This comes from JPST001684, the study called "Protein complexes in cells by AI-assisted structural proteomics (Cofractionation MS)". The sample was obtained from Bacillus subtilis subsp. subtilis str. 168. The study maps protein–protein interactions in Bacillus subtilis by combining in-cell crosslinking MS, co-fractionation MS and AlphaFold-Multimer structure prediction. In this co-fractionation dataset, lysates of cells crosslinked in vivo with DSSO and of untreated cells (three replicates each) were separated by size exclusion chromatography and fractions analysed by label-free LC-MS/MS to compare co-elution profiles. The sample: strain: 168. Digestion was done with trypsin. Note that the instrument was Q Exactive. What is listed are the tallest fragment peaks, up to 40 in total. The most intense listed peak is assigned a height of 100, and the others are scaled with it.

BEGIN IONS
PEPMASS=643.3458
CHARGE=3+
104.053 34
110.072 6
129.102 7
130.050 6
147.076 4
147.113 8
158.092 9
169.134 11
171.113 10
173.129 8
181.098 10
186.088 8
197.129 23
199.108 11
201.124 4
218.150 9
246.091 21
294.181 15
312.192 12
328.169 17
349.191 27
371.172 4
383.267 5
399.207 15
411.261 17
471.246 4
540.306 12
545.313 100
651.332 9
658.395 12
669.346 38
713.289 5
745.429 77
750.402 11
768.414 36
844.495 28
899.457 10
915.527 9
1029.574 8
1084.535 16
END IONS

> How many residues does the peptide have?
Number of residues: 18.

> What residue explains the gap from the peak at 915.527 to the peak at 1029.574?
The residue mass of asparagine (N) is 114.043, which matches the gap of 114.047.

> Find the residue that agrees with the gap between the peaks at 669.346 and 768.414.
The gap comes to 99.068. The residue that fits is valine (V), residue mass 99.068.

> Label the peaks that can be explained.
104.053 [immonium M] | 129.102 [y1-H2O+] | 147.113 [y1+] | 158.092 [internal NA-CO] | 169.134 [internal PV-CO] | 171.113 [a2+] | 181.098 [b2-H2O+] | 186.088 [internal NA] | 197.129 [internal PV] | 199.108 [b2+] | 201.124 [y2-NH3+] | 218.150 [y2+] | 246.091 [internal MN] | 294.181 [b3-H2O+] | 312.192 [b3+] | 328.169 [internal PVM] | 349.191 [y3+] | 383.267 [a4+] | 399.207 [internal PVMA] | 411.261 [b4+] | 471.246 [internal IVEE] | 540.306 [b5+] | 545.313 [y5+] | 651.332 [b6-H2O+] | 658.395 [y6+] | 669.346 [b6+] | 745.429 [y7+] | 750.402 [b7-H2O+] | 768.414 [b7+] | 844.495 [y8+] | 899.457 [b8+] | 915.527 [y9+] | 1029.574 [y10+] | 1084.535 [b10+]

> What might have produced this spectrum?
PTIVEEVMNAVSIPVMAK
ID confidence: 99%
Also possible: none

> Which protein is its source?
Pyridoxal 5'-phosphate synthase subunit PdxS (pdxS, P37527), residues 64 to 81.

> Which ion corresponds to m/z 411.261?
Peak m/z 411.261 -> b4+: the first 4 residues (PTIV), charge 1+.

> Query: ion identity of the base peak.
The identity of the m/z 545.313 peak is y5+: the last 5 residues (PVMAK), charge 1+.